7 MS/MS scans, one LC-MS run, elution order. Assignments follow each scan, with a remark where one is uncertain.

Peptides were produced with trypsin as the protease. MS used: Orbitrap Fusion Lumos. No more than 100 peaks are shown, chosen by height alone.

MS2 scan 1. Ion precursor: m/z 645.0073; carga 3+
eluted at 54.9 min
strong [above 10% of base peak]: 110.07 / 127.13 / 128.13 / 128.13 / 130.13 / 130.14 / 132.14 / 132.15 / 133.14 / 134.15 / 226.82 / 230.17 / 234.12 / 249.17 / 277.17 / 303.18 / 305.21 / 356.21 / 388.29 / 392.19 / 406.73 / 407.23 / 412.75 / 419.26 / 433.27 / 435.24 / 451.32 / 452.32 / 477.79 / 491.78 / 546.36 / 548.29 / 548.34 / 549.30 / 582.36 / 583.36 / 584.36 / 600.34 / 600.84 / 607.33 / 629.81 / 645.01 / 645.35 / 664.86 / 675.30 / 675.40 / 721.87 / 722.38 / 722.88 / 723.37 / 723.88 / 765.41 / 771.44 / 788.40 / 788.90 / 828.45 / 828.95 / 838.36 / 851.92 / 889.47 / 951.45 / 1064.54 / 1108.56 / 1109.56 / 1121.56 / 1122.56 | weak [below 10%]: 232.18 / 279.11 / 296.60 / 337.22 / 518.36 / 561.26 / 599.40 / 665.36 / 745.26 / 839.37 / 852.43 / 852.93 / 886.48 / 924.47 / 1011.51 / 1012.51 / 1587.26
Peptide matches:
  (tmtpro)-AGIEHGLLYNQ(deam)EQR [90%]
  (tmtpro)-AGIEHGLLYNQEQ(deam)R [5%]
The fragments leave the site open.
Modifications: a TMTpro tag on the N-terminus and deamidation on Q11
Residues whose order the peaks leave open: A1-G2, Q11-E12, Q13-R14
Peak annotations under the best match: b6^2 435.24; tag reporter 132.14; b4 675.40; b5^2 406.73; tag reporter 130.13; tag reporter 128.13; immonium H 110.07; y9 1121.56; y6 838.36; tag reporter 133.14; tag reporter 128.13; tag reporter 132.15; tag reporter 127.13; precursor^3+i 645.35; tag reporter 130.14; tag reporter 134.15; tag ion 305.21; y7 951.45; b3 546.36; b2 433.27; precursor^3 645.01; b7^2 491.78; y5 675.30; y8 1064.54; y9+i 1122.56; y10^2 629.81; b5^2+i 407.23; y2 303.18; a3 518.36; y6+i 839.37; y4 561.26

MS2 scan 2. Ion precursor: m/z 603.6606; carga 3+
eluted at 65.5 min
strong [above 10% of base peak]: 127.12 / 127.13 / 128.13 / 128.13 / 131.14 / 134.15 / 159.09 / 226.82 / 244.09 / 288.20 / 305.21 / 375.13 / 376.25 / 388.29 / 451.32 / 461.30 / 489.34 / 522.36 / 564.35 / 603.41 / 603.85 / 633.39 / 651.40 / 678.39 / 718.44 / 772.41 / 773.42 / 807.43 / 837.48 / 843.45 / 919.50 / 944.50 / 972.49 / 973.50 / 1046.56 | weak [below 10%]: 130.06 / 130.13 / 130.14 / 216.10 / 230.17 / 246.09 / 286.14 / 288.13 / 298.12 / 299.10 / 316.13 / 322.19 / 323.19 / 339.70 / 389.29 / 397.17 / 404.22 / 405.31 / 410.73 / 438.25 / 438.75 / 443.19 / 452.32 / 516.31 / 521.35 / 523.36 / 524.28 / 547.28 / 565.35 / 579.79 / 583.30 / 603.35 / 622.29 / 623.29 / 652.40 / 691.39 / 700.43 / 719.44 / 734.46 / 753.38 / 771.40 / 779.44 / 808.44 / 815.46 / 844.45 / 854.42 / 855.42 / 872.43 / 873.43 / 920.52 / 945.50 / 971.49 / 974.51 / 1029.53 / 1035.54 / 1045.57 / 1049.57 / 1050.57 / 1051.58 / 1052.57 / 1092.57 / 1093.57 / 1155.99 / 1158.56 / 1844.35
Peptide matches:
  (tmtpro)-ALEGD(-h2o)AEWEAK(tmtpro) [55%]
  (tmtpro)-ALE(-h2o)GDAEWEAK(tmtpro) [30%]
The fragments leave the site open.
Peak annotations under the best match: b7 972.49; y2 522.36; immonium W 159.09; b5 772.41; y1 451.32; y3 651.40; b6 843.45; tag reporter 131.14; tag reporter 134.15; tag reporter 127.12; tag reporter 127.13; tag ion 305.21; b1 376.25; tag reporter 128.13; a7 944.50; b2 489.34; b7+i 973.50; tag reporter 128.13; y3-H2O 633.39; b5+i 773.42; y4 837.48; tag reporter 130.13; y2+i 523.36; tag reporter 130.14; int(LEGD(-h2o)) 397.17; b6+i 844.45; int(EW) 316.13; a6 815.46; int(EW-CO) 288.13; y4-NH3^2 410.73; y1+i 452.32; y3+i 652.40; int(EW-H2O) 298.12; a7+i 945.50

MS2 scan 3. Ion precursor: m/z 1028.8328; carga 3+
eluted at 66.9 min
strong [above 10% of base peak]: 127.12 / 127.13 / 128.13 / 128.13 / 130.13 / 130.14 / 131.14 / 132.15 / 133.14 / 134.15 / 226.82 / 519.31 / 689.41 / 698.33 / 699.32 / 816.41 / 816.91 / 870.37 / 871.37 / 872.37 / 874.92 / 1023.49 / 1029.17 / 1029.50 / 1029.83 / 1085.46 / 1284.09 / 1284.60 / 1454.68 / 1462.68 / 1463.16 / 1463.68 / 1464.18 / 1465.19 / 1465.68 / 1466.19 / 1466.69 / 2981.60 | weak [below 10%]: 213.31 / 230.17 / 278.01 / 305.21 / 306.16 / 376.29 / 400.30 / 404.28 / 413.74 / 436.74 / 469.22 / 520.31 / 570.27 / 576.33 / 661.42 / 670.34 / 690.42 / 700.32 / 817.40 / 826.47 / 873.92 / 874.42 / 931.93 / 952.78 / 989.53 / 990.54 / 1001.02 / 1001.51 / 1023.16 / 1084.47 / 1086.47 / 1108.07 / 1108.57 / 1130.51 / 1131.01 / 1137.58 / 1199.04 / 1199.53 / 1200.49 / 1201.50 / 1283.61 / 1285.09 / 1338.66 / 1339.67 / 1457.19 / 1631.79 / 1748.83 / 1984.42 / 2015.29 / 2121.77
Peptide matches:
  (tmtpro)-VDGLHYFSDN(deam)K(tmtpro)DVDGDQTYMR [98%]
Modifications: a TMTpro tag on the N-terminus, deamidation on N10 and a TMTpro tag on K11
Residues whose order the peaks leave open: F7-D9, K11-D12, V13-D14, G15-D16, M20-R21
Peak annotations: b2 519.31; tag reporter 127.12; tag reporter 127.13; tag reporter 128.13; y7 870.37; tag reporter 131.14; tag reporter 128.13; tag reporter 130.13; tag reporter 134.15; tag reporter 130.14; tag reporter 132.15; tag reporter 133.14; y5 698.33; b4 689.41; precursor-NH3^3+i 1023.49; y11^2 816.41; y12^2+2i 874.92; y11^2+i 816.91; b12^2 1001.02; b5 826.47; b14^2+i 1108.57; y12^2 873.92; y12^2+i 874.42; b14^2 1108.07; b1 404.28; b3 576.33; b9+i 1339.67; b2+i 520.31; b12^2+i 1001.51; precursor-NH3^3 1023.16; b9 1338.66; y9 1084.47; tag ion 305.21; b4+i 690.42; y4 570.27; b6+i 990.54; y2 306.16; b5^2 413.74; y19^2 1283.61; a4 661.42; y11 1631.79; b6 989.53; y3 469.22; a1 376.29

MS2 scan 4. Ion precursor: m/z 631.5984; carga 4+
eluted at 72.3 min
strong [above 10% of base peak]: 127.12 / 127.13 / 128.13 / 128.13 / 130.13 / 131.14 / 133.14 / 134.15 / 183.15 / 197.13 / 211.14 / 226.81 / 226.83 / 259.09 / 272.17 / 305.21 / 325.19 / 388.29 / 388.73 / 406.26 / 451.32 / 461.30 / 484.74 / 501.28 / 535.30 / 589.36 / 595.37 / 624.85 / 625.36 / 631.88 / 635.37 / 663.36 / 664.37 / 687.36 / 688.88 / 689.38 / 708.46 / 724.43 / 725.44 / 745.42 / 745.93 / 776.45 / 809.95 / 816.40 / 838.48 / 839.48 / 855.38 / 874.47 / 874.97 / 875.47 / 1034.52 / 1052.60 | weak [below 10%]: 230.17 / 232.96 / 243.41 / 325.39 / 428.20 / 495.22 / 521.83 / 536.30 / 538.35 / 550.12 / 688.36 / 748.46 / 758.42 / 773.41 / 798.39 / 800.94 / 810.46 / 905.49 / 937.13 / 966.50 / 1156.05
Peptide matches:
  (tmtpro)-TQ(deam)QIEELQK(tmtpro)EWTQPR [98%]
Modifications: a TMTpro tag on the N-terminus, deamidation on Q2 and a TMTpro tag on K9
Residues whose order the peaks leave open: T12-Q13, P14-R15
Peak annotations: b3 663.36; b2 535.30; y7^2 624.85; b3+i 664.37; tag reporter 130.13; tag reporter 128.13; tag reporter 128.13; y9^2 745.42; y11^2+i 874.97; y10^2 809.95; y7^2+i 625.36; y8^2 688.88; y6 816.40; tag reporter 134.15; tag reporter 127.12; y5 687.36; tag reporter 131.14; tag reporter 127.13; b1 406.26; b6 1034.52; tag ion 305.21; y4 501.28; b4 776.45; y11^2+2i 875.47; a3 635.37; y11^2 874.47; y8^2+i 689.38; tag reporter 133.14; y2 272.17; y5+i 688.36; b2+i 536.30; y10-H2O^2 800.94; y6-H2O 798.39; b5 905.49

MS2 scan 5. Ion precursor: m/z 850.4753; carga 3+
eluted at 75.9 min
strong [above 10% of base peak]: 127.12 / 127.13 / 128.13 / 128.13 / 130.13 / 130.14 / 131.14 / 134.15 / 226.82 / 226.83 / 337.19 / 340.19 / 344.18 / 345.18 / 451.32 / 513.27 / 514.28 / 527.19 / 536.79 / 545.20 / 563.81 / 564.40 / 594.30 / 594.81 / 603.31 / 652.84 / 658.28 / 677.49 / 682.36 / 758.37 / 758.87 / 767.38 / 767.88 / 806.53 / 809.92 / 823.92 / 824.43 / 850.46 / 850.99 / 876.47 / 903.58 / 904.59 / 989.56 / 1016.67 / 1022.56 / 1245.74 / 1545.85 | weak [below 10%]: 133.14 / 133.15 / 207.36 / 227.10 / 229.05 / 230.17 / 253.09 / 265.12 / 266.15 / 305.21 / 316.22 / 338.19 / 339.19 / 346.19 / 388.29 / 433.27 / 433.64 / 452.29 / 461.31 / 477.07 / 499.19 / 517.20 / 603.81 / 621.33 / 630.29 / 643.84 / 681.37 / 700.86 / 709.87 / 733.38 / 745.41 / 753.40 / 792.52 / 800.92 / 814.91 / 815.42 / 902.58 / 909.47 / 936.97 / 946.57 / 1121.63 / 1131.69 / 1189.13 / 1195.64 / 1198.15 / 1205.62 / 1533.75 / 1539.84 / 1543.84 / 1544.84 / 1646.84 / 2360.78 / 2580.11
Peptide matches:
  EYDHIK(tmtpro)DVNDLPELLK(tmtpro) [99%]
Modifications: a TMTpro tag on K6 and a TMTpro tag on K16
Residues whose order the peaks leave open: E1-H4, K6-D7
Peak annotations: y5 903.58; b10^2 767.38; y1 451.32; b7^2 603.31; b10-H2O^2 758.37; y2 564.40; y3 677.49; tag reporter 134.15; tag reporter 127.13; b10^2+i 767.88; tag reporter 131.14; tag reporter 128.13; b7-H2O^2 594.30; b11^2 823.92; tag reporter 130.13; tag reporter 128.13; b4 545.20; tag reporter 127.12; b8^2 652.84; y5+i 904.59; b4-H2O 527.19; b10-H2O^2+i 758.87; b6-H2O^2 536.79; y4 806.53; y8 1245.74; y6 1016.67; b5 658.28; int(LPE) 340.19; tag reporter 130.14; b11^2+i 824.43; b7-H2O^2+i 594.81; b7^2+i 603.81; a4 517.20; b9-H2O^2 700.86; b8-H2O^2 643.84; int(PE) 227.10; b11-H2O^2 814.91; a5 630.29; tag reporter 133.15; y7 1131.69; tag reporter 133.14; y5^2 452.29; b10 1533.75; b9^2 709.87; y11^2 946.57; tag ion 305.21; b11-H2O^2+i 815.42; a2 265.12; int(DH) 253.09; b11 1646.84; b13^2 936.97

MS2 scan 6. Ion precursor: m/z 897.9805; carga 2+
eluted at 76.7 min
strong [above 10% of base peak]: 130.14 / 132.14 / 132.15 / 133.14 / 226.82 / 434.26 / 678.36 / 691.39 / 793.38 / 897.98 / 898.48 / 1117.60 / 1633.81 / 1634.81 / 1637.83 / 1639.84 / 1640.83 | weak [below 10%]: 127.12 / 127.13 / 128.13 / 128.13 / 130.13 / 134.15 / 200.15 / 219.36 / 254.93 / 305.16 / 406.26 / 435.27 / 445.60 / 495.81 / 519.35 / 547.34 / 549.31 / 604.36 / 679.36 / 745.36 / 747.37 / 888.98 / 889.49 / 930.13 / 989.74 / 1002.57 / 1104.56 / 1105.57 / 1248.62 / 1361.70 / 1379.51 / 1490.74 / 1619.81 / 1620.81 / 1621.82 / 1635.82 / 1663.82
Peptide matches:
  (tmtpro)-ELGSPTLN(deam)ENLFR [99%]
Modifications: a TMTpro tag on the N-terminus and deamidation on N8
Protein's organism: Bdellovibrio bacteriovorus
Residues whose order the peaks leave open: P5-T6, L11-R13
Peak annotations: precursor^2 897.98; y5 678.36; precursor^2+i 898.48; y6 793.38; b1 434.26; tag reporter 132.14; b4 691.39; tag reporter 130.14; b8 1117.60; tag reporter 132.15; tag reporter 133.14; tag reporter 130.13; b2 547.34; b6 889.49; y11 1248.62; y9 1104.56; tag reporter 127.12; tag reporter 127.13; y12 1361.70; y4 549.31; tag reporter 128.13; tag reporter 134.15; a2 519.35; b7 1002.57; y2-NH3 305.16; tag reporter 128.13; precursor-H2O^2 888.98; b3 604.36; y3 435.27; y5+i 679.36; y9+i 1105.57; a1 406.26

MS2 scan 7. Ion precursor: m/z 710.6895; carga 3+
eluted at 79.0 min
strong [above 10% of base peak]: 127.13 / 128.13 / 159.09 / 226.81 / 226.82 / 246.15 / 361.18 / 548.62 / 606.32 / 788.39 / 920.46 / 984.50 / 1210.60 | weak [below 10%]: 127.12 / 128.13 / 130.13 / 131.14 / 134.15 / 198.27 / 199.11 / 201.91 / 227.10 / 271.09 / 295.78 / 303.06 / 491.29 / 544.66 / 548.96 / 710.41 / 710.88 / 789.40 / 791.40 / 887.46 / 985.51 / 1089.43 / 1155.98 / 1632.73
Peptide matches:
  (tmtpro)-WDWQPEPVNEALN(deam)AR [95%]
Modifications: a TMTpro tag on the N-terminus and deamidation on N13
Residues whose order the peaks leave open: W3-Q4, P5-E6, N9-L12, A14-R15
Peak annotations: b2 606.32; y2 246.15; y9 984.50; y11 1210.60; b4 920.46; tag reporter 128.13; immonium W 159.09; tag reporter 127.13; y7 788.39; y3 361.18; y9+i 985.51; b1 491.29; tag reporter 128.13; tag reporter 134.15; int(PE-CO) 199.11; tag reporter 131.14; tag reporter 130.13; y7+i 789.40; int(PE) 227.10; tag reporter 127.12; y8 887.46